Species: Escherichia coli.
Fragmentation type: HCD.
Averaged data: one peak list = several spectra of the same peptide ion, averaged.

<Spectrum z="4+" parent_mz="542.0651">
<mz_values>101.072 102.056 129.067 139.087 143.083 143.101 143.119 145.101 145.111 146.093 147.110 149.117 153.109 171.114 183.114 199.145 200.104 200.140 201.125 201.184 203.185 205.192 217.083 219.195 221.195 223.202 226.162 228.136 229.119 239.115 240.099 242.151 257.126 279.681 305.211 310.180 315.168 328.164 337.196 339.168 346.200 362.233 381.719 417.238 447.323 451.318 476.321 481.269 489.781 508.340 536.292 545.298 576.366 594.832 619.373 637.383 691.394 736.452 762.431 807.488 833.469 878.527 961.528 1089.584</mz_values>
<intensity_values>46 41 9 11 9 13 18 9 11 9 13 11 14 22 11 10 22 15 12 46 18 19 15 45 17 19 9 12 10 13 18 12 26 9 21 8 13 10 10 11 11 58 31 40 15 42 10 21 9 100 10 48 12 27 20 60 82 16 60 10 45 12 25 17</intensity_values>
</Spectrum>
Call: [+304.2054]-GLTDAAQQVVAAVEGK[+304.2054]
Reliability: confident, 99%
Other candidates: none in contention
Modifications: an iTRAQ 8-plex tag on the N-terminus and an iTRAQ 8-plex tag on K16
Monoisotopic mass: 2164.2313 Da
Share of listed intensity explained: 61%
Protein match: Succinate--CoA ligase [ADP-forming] subunit beta (sucC, P0A836)
Location: 373-388
Protein's organism: Escherichia coli
Order not fixed by the main ion series: L2-T3
Matched peaks: 101.072 = immonium Q, 102.056 = immonium E, 143.083 = AA internal, 143.119 = VA-CO internal, 171.114 = VA internal, 199.145 = VV internal, 200.104 = AQ internal, 200.140 = QV-CO internal, 201.125 = VE-CO internal, 217.083 = TD internal, 226.162 = y1++, 228.136 = QV internal, 229.119 = VE internal, 242.151 = VAA internal, 257.126 = QQ internal, 305.211 = intact tag, 328.164 = AQQ internal, 362.233 = b1, 447.323 = a2, 451.318 = y1, 508.340 = y2, 576.366 = b3, 619.373 = y3-H2O, 637.383 = y3, 691.394 = b4, 736.452 = y4, 762.431 = b5, 807.488 = y5, 833.469 = b6, 878.527 = y6, 961.528 = b7, 1089.584 = b8